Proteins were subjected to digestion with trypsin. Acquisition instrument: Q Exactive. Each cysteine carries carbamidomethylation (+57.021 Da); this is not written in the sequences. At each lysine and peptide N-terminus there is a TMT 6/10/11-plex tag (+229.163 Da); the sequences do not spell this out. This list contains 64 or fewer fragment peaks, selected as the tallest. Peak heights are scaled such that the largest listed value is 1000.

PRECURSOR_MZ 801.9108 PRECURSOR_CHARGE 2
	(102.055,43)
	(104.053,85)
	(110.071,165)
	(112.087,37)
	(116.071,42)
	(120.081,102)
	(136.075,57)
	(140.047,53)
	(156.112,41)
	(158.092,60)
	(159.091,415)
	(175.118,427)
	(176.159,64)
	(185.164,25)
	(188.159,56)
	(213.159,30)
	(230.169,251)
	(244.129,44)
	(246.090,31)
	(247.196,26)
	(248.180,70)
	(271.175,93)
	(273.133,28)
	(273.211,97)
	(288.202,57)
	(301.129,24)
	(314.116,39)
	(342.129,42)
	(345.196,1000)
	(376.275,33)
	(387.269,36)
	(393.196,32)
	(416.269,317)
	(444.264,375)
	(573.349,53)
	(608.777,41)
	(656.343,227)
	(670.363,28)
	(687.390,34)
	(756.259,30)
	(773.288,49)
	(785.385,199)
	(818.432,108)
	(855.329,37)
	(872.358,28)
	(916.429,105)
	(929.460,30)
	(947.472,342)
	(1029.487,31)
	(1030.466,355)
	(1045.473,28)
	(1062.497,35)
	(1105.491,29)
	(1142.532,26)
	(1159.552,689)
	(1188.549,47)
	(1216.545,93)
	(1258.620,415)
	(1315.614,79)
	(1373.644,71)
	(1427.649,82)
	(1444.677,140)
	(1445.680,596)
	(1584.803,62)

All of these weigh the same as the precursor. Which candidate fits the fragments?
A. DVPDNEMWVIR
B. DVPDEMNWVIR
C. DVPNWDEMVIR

DVPDEMNWVIR (B). Compare the matched b and y ions: 14 for A, 18 for B and 10 for C.

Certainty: 0.99
Explained peaks:
102.055 → immonium E
104.053 → immonium M
112.087 → immonium R-NH3
158.092 → y(1)-NH3
159.091 → immonium W
175.118 → y(1)
185.164 → int. VI-CO
213.159 → int. VI
230.169 → cleaved tag
246.090 → int. MN
271.175 → y(2)-NH3
273.133 → int. NW-CO
288.202 → y(2)
301.129 → int. NW
342.129 → int. PDE
345.196 → b(1)
387.269 → y(3)
416.269 → a(2)
444.264 → b(2)
573.349 → y(4)
656.343 → b(4)
670.363 → y(5)-NH3
687.390 → y(5)
773.288 → int. PDEMNW
785.385 → b(5)
818.432 → y(6)
916.429 → b(6)
929.460 → y(7)-H2O
947.472 → y(7)
1030.466 → b(7)
1045.473 → y(8)-NH3
1062.497 → y(8)
1142.532 → y(9)-NH3
1159.552 → y(9)
1188.549 → a(8)
1216.545 → b(8)
1258.620 → y(10)
1315.614 → b(9)